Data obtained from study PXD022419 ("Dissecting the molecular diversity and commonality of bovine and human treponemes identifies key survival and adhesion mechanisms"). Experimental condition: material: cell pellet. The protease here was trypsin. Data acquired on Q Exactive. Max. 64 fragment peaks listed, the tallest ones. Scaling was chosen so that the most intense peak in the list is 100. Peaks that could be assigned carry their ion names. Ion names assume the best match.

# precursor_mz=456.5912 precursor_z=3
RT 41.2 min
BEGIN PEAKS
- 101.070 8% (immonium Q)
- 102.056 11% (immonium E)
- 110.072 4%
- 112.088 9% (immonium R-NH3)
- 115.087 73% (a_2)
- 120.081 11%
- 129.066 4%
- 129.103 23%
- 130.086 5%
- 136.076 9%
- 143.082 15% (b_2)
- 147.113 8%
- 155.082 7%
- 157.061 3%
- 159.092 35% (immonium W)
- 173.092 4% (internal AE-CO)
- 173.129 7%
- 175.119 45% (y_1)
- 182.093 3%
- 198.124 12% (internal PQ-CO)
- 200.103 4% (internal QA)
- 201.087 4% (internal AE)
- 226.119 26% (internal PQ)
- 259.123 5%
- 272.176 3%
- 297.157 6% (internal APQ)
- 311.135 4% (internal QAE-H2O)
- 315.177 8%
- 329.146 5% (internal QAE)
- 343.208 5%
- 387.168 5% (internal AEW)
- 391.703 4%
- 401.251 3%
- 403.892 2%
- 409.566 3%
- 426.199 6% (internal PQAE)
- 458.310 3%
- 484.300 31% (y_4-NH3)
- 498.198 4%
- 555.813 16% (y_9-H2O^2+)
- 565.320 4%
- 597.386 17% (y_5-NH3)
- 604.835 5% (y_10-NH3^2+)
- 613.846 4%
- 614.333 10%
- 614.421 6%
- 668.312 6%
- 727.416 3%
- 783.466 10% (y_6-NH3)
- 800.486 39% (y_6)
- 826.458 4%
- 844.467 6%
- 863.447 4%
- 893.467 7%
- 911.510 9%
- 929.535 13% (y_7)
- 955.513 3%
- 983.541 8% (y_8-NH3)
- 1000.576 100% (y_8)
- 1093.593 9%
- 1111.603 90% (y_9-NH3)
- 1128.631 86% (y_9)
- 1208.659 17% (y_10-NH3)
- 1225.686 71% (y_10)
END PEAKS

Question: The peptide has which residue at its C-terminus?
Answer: Arginine, symbol R.

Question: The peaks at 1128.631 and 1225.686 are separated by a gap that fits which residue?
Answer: The distance between the peaks is 97.055, which fits the residue mass of proline (P), 97.053.

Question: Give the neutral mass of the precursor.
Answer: It comes to 1366.752 Da, via (m/z − 1.00728) × 3.

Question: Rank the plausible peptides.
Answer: AAPQAEWIGLRR 99%

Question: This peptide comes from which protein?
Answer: TldD/PmbA family protein (FUT82_12645, A0A0B7GX77, Treponema phagedenis), residues 15 to 26.

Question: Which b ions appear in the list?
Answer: b2.

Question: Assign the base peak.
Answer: For m/z 1000.576, the assignment is y_8: the last 8 residues (AEWIGLRR), charge 1+.